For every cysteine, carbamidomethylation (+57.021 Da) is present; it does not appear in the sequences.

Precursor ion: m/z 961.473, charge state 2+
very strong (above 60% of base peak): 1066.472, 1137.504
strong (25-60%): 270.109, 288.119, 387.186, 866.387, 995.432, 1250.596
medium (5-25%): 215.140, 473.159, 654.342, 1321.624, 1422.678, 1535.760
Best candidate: DTAVLTALAAESGMMDVAR
Match confidence: 99%
Modified residues: none
Formula: C79H136N22O29S2
Theoretical neutral mass: 1920.9285 Da
Bonds covered: 9 of 18
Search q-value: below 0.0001
Protein match: Alpha2 macroglobulin domain-containing extracellular protein (CCNA_03686, A0A0H3CDR9)
Taxon: Caulobacter vibrioides
Order not fixed by the main ion series: D1-A3, S12-R19
Peak assignments:
* 215.140 = LT internal
* 270.109 = b_3-H2O
* 288.119 = b_3
* 387.186 = b_4
* 654.342 = b_7-H2O
* 866.387 = y_8
* 995.432 = y_9
* 1066.472 = y_10
* 1137.504 = y_11
* 1250.596 = y_12
* 1321.624 = y_13
* 1422.678 = y_14
* 1535.760 = y_15

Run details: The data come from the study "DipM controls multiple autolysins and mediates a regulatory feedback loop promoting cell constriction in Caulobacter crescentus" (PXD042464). The sample derives from Caulobacter vibrioides. Sample conditions: strain: NA1000 derivative; material: cells; extract: anti-FLAG co-immunoprecipitation after formaldehyde crosslinking. Proteins were subjected to digestion with trypsin. Note that the data were acquired on Q Exactive Plus with HCD fragmentation.